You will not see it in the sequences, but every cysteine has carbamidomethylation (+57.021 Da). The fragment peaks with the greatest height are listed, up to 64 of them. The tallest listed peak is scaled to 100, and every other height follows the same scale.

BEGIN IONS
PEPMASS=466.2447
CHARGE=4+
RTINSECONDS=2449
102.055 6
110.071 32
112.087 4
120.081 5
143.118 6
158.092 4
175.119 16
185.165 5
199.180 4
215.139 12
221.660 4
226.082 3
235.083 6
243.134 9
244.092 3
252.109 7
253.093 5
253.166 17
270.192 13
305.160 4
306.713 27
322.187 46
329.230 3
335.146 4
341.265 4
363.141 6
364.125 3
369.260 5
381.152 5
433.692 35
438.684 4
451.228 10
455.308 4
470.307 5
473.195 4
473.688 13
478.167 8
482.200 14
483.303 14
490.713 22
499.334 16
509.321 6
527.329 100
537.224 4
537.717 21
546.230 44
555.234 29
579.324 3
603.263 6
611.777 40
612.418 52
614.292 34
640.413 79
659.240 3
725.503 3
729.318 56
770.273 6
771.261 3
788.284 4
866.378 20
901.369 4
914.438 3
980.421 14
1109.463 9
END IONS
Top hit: LRVTGLIENHDYEFR (0.99)
Mods: none | Calculated mass: 1860.9482 Da | Error: +0.8 ppm | Intensity explained: 83% | Bonds covered: 13 of 14 | Taxon: Homo sapiens
What each peak is: 102.055 (imm. E), 110.071 (imm. H), 112.087 (imm. R-NH3), 120.081 (imm. F), 158.092 (y1-NH3), 175.119 (y1), 215.139 (internal IE-CO), 226.082 (internal EN-H2O), 243.134 (internal IE), 244.092 (internal EN), 252.109 (internal NH), 253.093 (internal HD), 253.166 (b2-NH3), 270.192 (b2), 305.160 (y2-NH3), 322.187 (y2), 341.265 (a3), 363.141 (internal ENH-H2O), 369.260 (b3), 381.152 (internal ENH), 433.692 (y6++), 451.228 (y3), 470.307 (b4), 482.200 (y7-NH3++), 490.713 (y7++), 499.334 (a5), 509.321 (b5-H2O), 527.329 (b5), 546.230 (y8-H2O++), 555.234 (y8++), 603.263 (y9-NH3++), 611.777 (y9++), 612.418 (a6), 614.292 (y4), 640.413 (b6), 729.318 (y5), 866.378 (y6), 980.421 (y7), 1109.463 (y8)

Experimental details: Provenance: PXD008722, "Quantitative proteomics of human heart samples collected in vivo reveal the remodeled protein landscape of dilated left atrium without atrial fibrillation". The sample comes from Homo sapiens. Recorded for this sample: material: right atrium biopsy; clinical group: mitral valve regurgitation; fraction: 10. Proteins were digested with trypsin. How were the spectra acquired? On Q Exactive, using HCD.